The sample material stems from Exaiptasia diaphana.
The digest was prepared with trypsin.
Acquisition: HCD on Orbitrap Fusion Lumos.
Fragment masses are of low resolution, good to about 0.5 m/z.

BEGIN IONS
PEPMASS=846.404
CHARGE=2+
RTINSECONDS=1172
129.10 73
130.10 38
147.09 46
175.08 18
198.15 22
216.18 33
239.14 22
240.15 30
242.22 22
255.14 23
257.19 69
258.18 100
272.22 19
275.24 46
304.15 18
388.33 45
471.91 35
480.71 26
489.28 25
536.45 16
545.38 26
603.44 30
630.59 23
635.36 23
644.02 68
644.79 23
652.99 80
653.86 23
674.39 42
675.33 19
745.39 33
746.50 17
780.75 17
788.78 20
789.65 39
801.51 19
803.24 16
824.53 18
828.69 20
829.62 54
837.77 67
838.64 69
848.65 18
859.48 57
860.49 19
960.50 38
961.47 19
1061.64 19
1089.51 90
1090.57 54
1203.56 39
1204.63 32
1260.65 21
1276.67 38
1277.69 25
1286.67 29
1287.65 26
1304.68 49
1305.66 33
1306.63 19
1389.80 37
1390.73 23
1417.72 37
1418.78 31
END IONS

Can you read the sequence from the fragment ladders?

The precursor m/z of 846.404 at charge 2+ translates to a neutral mass of 1690.793 Da.

y ladder from the C-terminus, baseline water + proton = 19.018:
y1 147.09: +128.07 = K/Q
y2 275.24: +128.15 = K/Q
y3 388.33: +113.09 = L/I
y4 489.28: +100.95 = T
y5 603.44: +114.16 = N
What is left from the last y ion to MH+: 1088.36 = a stretch of undetermined residues

b ions, from the N-terminus, starting at a proton (1.007):
b2 272.22: +271.21 = a gap consistent with D + R
b4 545.38: +273.16 = a gap consistent with C(+57.02) + L/I, or S + W
b5 674.39: +129.01 = E
b6 745.39: +71.00 = A
b7 859.48: +114.09 = N
b8 960.50: +101.02 = T
b9 1089.51: +129.01 = E
b10 1203.56: +114.05 = N
b11 1304.68: +101.12 = T
b12 1417.72: +113.04 = L/I
Taking water and the last b ion from MH+ leaves 256.07 = maybe K/Q + K/Q

Result: [271.21][273.16]EANTENTL(K/Q)(K/Q), incomplete where a mass is shown. L = Leu or Ile.

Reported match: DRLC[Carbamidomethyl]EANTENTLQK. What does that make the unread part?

- DR: calculated 271.128, observed 271.21
- LC[Carbamidomethyl]: calculated 273.115, observed 273.16
Calculated mass 1690.794 Da; observed 1690.793 Da.

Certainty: confident, 99%
Fragment assignments: 129.10 y1-18; 147.09 y1; 255.14 b2-17; 257.19 y2-18; 272.22 b2; 275.24 y2; 388.33 y3; 489.28 y4; 545.38 b4; 603.44 y5; 652.99 b11(2+); 674.39 b5; 675.33 b5 isotope; 745.39 b6; 746.50 b6 isotope; 837.77 precursor-18(2+); 859.48 b7; 860.49 b7 isotope; 960.50 b8; 961.47 b8 isotope; 1089.51 b9; 1090.57 b9 isotope; 1203.56 b10; 1204.63 b10 isotope; 1286.67 b11-18; 1287.65 b11-18 isotope; 1304.68 b11; 1305.66 b11 isotope; 1417.72 b12; 1418.78 b12 isotope